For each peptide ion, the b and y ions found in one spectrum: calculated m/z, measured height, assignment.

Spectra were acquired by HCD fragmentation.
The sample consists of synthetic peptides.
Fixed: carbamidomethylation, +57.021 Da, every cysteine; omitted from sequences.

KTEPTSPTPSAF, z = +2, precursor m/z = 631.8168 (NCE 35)
166.09 100 y1
230.15 5 b2
237.12 46 y2
324.16 12 y3
359.19 22 b3
371.19 2 b7^2
421.21 85 y4
421.72 6 b8^2
456.25 5 b4
470.24 3 b9^2
513.76 3 b10^2
522.26 5 y5
549.28 1 b11^2
557.29 11 b5
619.31 8 y6
644.33 33 b6
706.34 4 y7
741.38 4 b7
807.39 2 y8
842.43 71 b8
904.44 4 y9
1026.51 13 b10
1097.55 10 b11

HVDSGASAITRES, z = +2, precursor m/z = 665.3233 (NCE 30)
237.13 66 b2
352.16 12 b3
439.19 6 b4
492.24 4 y4
548.28 4 b11^2
567.25 3 b6
605.33 2 y5
612.80 7 b12^2
725.32 3 b8
763.39 7 y7
834.43 4 y8
838.41 4 b9
891.45 9 y9
978.49 20 y10
1093.51 100 y11
1192.58 21 y12

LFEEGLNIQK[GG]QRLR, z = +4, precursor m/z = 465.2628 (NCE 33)
175.12 13 y1
261.16 19 b2
407.75 22 y5^2
471.78 68 y6^2
528.33 71 y7^2
576.27 11 b5
585.35 100 y8^2
641.89 5 y9^2
670.40 52 y10^2
734.92 60 y11^2
799.44 31 y12^2

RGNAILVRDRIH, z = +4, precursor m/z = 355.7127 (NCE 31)
156.08 11 y1
214.13 9 b2
269.16 2 y2
303.52 4 y7^3
328.17 36 b3
348.70 2 y5^2
384.56 2 b10^3
398.23 16 y6^2
399.21 65 b4
425.26 3 y3
454.77 100 y7^2
511.32 17 y8^2
540.29 3 y4
546.84 3 y9^2

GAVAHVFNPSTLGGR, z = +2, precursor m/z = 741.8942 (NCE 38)
129.07 3 b2
175.12 11 y1
228.13 28 b3
232.14 1 y2
289.16 6 y3
299.17 7 b4
402.25 7 y4
436.23 40 b5
503.29 6 y5
535.30 17 b6
590.33 3 y6
592.81 5 y11^2
628.33 4 y12^2
682.37 4 b7
687.38 50 y7
796.41 3 b8
801.42 27 y8
948.49 100 y9
1047.56 59 y10
1184.62 20 y11
1255.65 8 y12

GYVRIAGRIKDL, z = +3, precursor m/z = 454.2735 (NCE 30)
132.10 31 y1
221.09 8 b2
238.63 6 b4^2
247.13 8 y2
437.26 11 b8^2
476.26 11 b4
493.80 3 b9^2
521.33 11 y9^2
557.85 78 b10^2
570.86 78 y10^2
589.35 3 b5
615.36 100 b11^2
652.40 6 y11^2
701.43 8 y6
772.47 8 y7

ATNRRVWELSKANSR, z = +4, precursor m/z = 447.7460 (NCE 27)
175.12 5 y1
224.12 5 y4^2
262.15 11 y2
288.17 5 y5^2
376.19 32 y3
388.22 11 y7^2
447.23 100 y4
471.60 16 b12^3
507.27 37 b8^2
563.81 16 b9^2
607.33 42 b10^2
671.37 21 b11^2

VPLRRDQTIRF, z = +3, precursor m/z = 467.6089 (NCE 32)
166.09 19 y1
197.13 3 b2
311.71 5 b5^2
322.19 3 y2
369.22 100 b6^2
433.25 8 b7^2
483.78 10 b8^2
536.32 11 y4
540.32 11 b9^2
546.31 3 y8^2
602.85 5 y9^2
651.38 24 y10^2
664.38 53 y5
779.40 6 y6

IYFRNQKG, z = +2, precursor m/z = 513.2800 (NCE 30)
204.13 19 y2
277.15 33 b2
375.21 12 y6^2
411.72 2 b6^2
446.24 2 y4
456.74 61 y7^2
475.76 12 b7^2
580.32 4 b4
602.34 11 y5
694.37 9 b5
749.41 100 y6
822.43 34 b6
912.47 62 y7

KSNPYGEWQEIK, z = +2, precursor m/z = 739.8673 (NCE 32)
147.11 52 y1
216.13 16 b2
260.20 47 y2
330.18 34 b3
389.24 14 y3
427.23 2 b4
481.72 5 b8^2
517.30 16 y4
545.75 7 b9^2
575.28 24 y9^2
590.29 7 b5
610.27 9 b10^2
632.30 7 y10^2
647.31 3 b6
675.82 2 y11^2
703.38 31 y5
776.36 24 b7
832.42 9 y6
889.44 50 y7
962.44 17 b8
1052.50 21 y8
1090.50 12 b9
1149.56 100 y9
1219.54 36 b10
1263.60 19 y10
1332.62 14 b11
1350.63 34 y11